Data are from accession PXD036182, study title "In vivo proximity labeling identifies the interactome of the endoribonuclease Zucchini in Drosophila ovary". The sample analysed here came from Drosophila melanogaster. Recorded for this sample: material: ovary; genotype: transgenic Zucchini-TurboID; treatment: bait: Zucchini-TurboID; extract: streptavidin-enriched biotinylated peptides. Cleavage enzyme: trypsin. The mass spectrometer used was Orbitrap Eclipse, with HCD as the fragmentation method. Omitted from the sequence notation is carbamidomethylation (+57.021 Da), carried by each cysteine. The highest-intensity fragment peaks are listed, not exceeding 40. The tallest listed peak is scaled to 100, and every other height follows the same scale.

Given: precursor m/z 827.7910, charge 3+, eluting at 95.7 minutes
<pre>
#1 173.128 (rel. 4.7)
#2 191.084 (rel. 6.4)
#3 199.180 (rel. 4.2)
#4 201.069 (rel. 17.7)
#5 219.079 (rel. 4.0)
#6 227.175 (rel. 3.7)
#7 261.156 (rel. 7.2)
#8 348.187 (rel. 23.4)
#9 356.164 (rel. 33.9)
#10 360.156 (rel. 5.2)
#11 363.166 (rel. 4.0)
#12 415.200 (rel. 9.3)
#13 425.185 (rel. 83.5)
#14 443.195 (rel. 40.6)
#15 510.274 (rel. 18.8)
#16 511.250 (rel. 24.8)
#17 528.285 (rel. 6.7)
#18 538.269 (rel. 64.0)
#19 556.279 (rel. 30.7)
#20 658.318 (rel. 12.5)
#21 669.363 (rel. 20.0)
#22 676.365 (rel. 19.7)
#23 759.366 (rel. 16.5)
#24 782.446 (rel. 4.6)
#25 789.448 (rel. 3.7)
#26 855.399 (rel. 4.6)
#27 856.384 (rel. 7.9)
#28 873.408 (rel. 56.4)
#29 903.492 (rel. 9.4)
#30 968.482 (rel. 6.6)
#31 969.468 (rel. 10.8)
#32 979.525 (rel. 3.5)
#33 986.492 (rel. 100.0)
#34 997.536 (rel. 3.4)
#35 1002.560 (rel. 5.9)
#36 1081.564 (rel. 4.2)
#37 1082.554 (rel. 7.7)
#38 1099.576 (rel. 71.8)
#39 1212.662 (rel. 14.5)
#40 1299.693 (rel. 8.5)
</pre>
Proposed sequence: KVTIGFLAGTLACFVNIPFDVAK (prob. 60%); anything else (prob. 40%)
Measured neutral mass: 2480.351 Da
Explained peaks: y6 at 676.365, y8 at 903.492, y9 at 1002.560, y7 at 789.448